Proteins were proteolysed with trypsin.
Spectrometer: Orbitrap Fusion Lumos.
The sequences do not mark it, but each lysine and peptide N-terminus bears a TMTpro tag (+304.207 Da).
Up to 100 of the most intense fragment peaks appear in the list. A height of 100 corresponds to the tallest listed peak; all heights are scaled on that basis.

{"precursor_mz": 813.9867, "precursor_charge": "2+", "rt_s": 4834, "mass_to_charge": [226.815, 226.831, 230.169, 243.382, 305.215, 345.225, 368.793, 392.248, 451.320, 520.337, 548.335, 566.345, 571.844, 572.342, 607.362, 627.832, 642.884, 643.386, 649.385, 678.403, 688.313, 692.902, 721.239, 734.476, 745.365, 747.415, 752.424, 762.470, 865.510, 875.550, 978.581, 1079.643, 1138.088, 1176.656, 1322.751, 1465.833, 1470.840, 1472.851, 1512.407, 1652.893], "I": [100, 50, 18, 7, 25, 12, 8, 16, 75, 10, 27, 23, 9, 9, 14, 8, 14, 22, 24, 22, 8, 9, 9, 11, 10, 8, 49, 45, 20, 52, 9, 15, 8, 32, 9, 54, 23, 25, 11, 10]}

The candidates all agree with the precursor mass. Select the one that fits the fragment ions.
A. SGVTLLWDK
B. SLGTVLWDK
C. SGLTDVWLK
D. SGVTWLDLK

A

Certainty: 99%
Fragment assignments: 451.320 [y_1], 566.345 [y_2], 752.424 [y_3], 865.510 [y_4], 978.581 [y_5], 1079.643 [y_6], 392.248 [b_1], 548.335 [b_3], 649.385 [b_4], 762.470 [b_5], 875.550 [b_6], 1176.656 [b_8], 520.337 [a_3], 734.476 [a_5], 305.215 [tag ion]